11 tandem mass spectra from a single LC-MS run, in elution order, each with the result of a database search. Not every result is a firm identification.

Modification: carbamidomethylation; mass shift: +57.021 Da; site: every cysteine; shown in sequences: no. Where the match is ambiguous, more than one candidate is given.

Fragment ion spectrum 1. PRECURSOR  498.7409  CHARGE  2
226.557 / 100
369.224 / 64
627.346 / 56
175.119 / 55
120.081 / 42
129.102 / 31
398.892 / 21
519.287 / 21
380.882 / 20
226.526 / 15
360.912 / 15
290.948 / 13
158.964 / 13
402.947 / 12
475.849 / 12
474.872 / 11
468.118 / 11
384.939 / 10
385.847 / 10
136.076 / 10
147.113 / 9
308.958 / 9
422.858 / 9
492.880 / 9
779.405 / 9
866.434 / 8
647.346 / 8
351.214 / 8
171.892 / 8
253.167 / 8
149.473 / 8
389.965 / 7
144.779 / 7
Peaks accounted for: no ion series assigned
Possible sequences: unknown

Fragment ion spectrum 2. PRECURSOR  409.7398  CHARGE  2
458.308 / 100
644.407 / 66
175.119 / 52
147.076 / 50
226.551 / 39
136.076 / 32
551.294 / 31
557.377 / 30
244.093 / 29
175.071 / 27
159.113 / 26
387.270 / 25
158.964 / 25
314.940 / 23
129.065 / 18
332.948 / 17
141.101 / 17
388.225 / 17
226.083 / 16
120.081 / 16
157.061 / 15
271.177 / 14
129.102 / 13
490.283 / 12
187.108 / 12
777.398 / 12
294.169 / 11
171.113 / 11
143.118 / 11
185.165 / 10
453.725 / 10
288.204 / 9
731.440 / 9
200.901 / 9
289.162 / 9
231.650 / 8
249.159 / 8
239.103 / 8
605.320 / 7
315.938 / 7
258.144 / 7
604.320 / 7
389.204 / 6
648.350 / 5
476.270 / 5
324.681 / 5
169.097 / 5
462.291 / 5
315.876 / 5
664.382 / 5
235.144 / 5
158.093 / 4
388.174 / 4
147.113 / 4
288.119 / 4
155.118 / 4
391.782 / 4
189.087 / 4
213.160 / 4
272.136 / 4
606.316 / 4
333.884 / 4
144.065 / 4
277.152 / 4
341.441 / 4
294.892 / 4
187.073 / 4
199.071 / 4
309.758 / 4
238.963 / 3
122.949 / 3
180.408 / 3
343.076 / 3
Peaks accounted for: {"y1+": 175.12, "y2+": 288.20, "y3+": 387.27, "y4+": 458.31, "y5+": 557.38, "y6+": 644.41, "y7+": 731.44, "b2+": 175.07, "y1-NH3+": 158.09, "y2-NH3+": 271.18, "b2-H2O+": 157.06, "b3-H2O+": 244.09, "a2+": 147.08, "int(VA-CO)": 143.12, "int(SV-CO)": 159.11, "int(SV-H2O)": 169.10, "int(VA)": 171.11, "int(VI-CO)": 185.17, "int(SV)": 187.11, "int(VI)": 213.16, "int(SVA)": 258.14}
Possible sequences:
- SSSVAVIR (prob. 0.99)
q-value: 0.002

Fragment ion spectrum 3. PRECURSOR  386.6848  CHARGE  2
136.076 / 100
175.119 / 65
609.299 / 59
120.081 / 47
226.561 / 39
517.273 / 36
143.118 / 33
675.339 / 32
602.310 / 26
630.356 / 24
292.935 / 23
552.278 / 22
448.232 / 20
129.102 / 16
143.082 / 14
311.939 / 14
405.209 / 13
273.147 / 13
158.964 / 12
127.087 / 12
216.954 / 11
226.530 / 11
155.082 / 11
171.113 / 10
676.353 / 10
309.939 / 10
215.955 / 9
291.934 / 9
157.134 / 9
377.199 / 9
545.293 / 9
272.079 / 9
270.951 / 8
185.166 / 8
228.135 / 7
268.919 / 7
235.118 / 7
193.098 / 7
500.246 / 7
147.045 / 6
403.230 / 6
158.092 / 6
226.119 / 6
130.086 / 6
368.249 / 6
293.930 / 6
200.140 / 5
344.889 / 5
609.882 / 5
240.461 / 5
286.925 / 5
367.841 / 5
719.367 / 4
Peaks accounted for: no ion series assigned
Possible sequences: no peptide assigned

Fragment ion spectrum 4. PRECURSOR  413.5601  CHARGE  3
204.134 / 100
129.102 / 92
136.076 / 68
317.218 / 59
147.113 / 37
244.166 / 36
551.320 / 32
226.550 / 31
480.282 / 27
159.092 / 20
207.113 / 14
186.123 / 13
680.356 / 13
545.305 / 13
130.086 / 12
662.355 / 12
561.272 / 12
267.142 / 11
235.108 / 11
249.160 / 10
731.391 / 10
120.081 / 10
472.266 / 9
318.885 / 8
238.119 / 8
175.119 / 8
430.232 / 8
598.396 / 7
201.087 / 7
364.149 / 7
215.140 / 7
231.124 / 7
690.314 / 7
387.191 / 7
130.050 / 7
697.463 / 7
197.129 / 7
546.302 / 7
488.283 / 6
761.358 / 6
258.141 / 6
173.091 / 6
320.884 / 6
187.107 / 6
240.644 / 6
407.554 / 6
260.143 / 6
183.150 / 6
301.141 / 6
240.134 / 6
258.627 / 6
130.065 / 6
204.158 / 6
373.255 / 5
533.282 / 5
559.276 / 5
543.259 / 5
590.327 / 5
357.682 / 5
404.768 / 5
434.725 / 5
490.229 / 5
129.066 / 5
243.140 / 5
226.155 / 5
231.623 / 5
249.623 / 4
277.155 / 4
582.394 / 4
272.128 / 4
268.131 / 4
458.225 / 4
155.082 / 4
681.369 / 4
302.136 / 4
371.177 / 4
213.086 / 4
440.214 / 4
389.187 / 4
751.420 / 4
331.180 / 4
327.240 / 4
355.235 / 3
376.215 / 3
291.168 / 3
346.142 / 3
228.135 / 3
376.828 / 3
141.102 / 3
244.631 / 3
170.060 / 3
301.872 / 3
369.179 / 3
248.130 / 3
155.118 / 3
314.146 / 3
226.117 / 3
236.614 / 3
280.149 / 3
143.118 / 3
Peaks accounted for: {"y1+": 175.12, "y3+": 373.26, "y4+": 488.28, "y5+": 545.31, "y6+": 731.39, "y7++": 434.73, "y6-NH3++": 357.68, "a2+": 215.14, "precursor-H2O+++": 407.55, "Imm-W": 159.09}
Possible sequences:
- EIKHWGDVVR (prob. 0.75)
- something unlisted (prob. 0.25)
Another precursor seems to contribute: MKETAEAYLGK [z=3] - y1+ 147.11, y2+ 204.13, b2+ 260.14, y3+ 317.22, b3+ 389.19, y4+ 480.28, b4+ 490.23, y5+ 551.32, b5+ 561.27, b6+ 690.31

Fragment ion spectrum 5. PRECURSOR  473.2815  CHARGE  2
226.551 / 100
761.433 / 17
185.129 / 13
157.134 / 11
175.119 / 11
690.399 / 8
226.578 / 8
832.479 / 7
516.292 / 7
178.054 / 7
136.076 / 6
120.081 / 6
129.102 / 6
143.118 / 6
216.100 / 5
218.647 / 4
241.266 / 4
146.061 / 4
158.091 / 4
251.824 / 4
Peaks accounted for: {"y1+": 175.12, "y6+": 690.40, "y7+": 761.43, "y8+": 832.48, "b2+": 185.13, "y1-NH3+": 158.09, "a2+": 157.13}
Possible sequences:
- LAASMLLAR (prob. 0.90)
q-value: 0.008

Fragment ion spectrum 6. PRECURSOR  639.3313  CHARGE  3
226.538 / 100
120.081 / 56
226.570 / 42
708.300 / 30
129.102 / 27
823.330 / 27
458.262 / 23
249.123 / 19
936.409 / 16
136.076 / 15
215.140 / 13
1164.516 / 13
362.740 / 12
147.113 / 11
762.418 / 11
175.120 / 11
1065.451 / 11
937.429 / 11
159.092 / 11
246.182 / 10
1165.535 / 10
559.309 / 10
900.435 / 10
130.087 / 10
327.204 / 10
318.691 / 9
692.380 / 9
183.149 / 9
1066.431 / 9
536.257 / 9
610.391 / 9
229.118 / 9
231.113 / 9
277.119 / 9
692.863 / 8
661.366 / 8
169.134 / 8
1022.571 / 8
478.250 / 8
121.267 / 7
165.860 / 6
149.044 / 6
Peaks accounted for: no ion series assigned
Possible sequences: unassigned

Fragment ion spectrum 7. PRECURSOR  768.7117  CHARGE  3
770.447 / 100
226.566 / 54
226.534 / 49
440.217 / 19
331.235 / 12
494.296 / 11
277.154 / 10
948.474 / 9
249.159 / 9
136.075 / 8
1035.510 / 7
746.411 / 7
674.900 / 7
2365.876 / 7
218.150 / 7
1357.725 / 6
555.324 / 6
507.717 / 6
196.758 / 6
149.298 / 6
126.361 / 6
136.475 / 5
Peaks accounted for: {"y6+": 746.41, "y8+": 948.47, "y9+": 1035.51}
Possible sequences:
- KIDALGEVEAGDASSDETLEVR (prob. 0.60)
- something unlisted (prob. 0.40)

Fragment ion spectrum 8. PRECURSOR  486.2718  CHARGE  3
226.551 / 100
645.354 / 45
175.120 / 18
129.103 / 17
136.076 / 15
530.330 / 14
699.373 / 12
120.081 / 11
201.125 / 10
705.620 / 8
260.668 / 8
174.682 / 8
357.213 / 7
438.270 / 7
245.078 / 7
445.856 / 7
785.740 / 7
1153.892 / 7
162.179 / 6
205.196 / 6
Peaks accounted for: {"y1+": 175.12, "y4+": 530.33, "y5+": 645.35, "b3+": 357.21, "b6+": 699.37, "b4-H2O+": 438.27}
Possible sequences:
- EKVVQDIDEILR (prob. 0.90)
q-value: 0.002

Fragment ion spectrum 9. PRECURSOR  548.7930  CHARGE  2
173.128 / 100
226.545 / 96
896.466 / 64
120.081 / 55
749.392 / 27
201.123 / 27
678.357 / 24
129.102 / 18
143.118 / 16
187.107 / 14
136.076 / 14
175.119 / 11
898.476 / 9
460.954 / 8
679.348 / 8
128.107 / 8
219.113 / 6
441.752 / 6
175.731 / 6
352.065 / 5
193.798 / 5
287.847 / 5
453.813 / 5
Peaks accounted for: {"y1+": 175.12, "y6+": 678.36, "y7+": 749.39, "y8+": 896.47, "b2+": 201.12, "a2+": 173.13, "int(FA)": 219.11, "Imm-F": 120.08}
Possible sequences:
- TVFAEGFLGR (prob. 0.85)
- something unlisted (prob. 0.15)
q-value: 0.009

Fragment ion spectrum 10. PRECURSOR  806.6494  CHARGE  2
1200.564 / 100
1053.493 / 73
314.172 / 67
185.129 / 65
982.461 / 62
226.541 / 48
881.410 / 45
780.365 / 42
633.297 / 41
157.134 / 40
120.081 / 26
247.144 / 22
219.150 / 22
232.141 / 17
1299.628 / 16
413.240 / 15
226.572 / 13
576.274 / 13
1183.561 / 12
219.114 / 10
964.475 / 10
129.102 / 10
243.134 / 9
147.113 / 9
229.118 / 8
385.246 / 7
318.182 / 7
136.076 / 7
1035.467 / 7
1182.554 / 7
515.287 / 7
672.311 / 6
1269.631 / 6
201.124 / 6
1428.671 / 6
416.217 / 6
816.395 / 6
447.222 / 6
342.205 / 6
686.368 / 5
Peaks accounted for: no ion series assigned
Possible sequences: unknown
A peptide near this m/z would explain some peaks: ALEVFATTFGGSAEGR [z=2] - b2+ 185.13, y2+ 232.14, b3+ 314.17, b4+ 413.24, y6+ 576.27, y7+ 633.30, y8+ 780.37, y9+ 881.41, y10+ 982.46, y11+ 1053.49, y12+ 1200.56, y13+ 1299.63, y14+ 1428.67

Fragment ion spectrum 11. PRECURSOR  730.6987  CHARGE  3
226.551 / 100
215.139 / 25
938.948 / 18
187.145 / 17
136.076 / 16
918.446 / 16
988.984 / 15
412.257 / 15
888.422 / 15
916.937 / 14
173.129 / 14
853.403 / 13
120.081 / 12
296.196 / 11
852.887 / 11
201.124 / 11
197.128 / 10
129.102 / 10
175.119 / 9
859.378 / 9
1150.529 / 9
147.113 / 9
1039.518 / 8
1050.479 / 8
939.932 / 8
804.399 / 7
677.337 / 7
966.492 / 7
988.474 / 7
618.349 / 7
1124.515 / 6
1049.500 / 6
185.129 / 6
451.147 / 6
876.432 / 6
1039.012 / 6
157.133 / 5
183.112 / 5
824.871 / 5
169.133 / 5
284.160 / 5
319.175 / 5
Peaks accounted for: no ion series assigned
Possible sequences: unknown

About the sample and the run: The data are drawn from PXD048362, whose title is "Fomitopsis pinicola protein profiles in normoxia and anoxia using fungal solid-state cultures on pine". The sample comes from Fomitopsis pinicola. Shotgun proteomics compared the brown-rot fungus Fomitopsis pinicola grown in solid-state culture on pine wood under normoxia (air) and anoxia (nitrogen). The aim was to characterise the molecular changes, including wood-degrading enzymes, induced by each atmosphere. Proteolysis was carried out with trypsin. Mass spectrometer: Orbitrap Exploris 480.